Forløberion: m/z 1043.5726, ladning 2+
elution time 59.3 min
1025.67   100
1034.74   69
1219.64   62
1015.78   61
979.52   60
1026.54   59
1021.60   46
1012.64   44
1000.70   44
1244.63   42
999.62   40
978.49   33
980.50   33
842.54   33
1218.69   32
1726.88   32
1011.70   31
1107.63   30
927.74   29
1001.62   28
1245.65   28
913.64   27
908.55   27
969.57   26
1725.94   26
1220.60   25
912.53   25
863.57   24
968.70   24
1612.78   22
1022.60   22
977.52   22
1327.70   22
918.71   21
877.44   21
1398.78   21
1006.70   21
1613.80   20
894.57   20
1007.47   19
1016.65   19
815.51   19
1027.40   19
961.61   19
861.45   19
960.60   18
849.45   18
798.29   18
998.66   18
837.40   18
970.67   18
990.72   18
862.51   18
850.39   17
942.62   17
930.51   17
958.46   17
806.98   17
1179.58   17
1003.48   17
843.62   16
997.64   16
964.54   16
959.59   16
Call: GMTLLHLAAAQGYATLIQTL
Assignment confidence: 99%
Close rivals: nothing close
Modified residues: none
Matched intensity: 22%
Bond coverage: 7 of 19
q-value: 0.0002
Neutral mass: 2085.131 Da
Termini: one end was not made by the enzyme
Stretches of unproven order: G1-L4, L5-A8, A10-Y13, T15-L16, Q18-L20
Fragment assignments:
1025.67   100 [n/a]
1034.74   69 [precursor-H2O^2]
1219.64   62 [n/a]
1015.78   61 [n/a]
979.52   60 [y_9 or b_10]
1026.54   59 [n/a]
1021.60   46 [n/a]
1012.64   44 [n/a]
1000.70   44 [n/a]
1244.63   42 [n/a]
999.62   40 [n/a]
978.49   33 [n/a]
980.50   33 [n/a]
842.54   33 [y_16^2]
1218.69   32 [n/a]
1726.88   32 [b_17 iso1]
1011.70   31 [n/a]
1107.63   30 [y_10 or b_11]
927.74   29 [n/a]
1001.62   28 [n/a]
1245.65   28 [n/a]
913.64   27 [n/a]
908.55   27 [b_9]
969.57   26 [n/a]
1725.94   26 [b_17]
1220.60   25 [n/a]
912.53   25 [n/a]
863.57   24 [n/a]
968.70   24 [n/a]
1612.78   22 [b_16]
1022.60   22 [n/a]
977.52   22 [n/a]
1327.70   22 [b_13]
918.71   21 [n/a]
877.44   21 [n/a]
1398.78   21 [b_14]
1006.70   21 [n/a]
1613.80   20 [b_16 iso1]
894.57   20 [n/a]
1007.47   19 [n/a]
1016.65   19 [n/a]
815.51   19 [n/a]
1027.40   19 [n/a]
961.61   19 [b_10-H2O or y_9-H2O]
861.45   19 [n/a]
960.60   18 [n/a]
849.45   18 [n/a]
798.29   18 [n/a]
998.66   18 [n/a]
837.40   18 [b_8]
970.67   18 [n/a]
990.72   18 [n/a]
862.51   18 [n/a]
850.39   17 [n/a]
942.62   17 [n/a]
930.51   17 [n/a]
958.46   17 [n/a]
806.98   17 [n/a]
1179.58   17 [n/a]
1003.48   17 [n/a]
843.62   16 [n/a]
997.64   16 [n/a]
964.54   16 [n/a]
959.59   16 [n/a]

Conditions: The sample: run type: standard; material: synthetic tryptic peptide pool. How were the spectra acquired? On Orbitrap Fusion ETD, using CID. Fragments were measured at unit resolution, so match them within 0.5 m/z. No biological sample was used; the peptides were synthesised.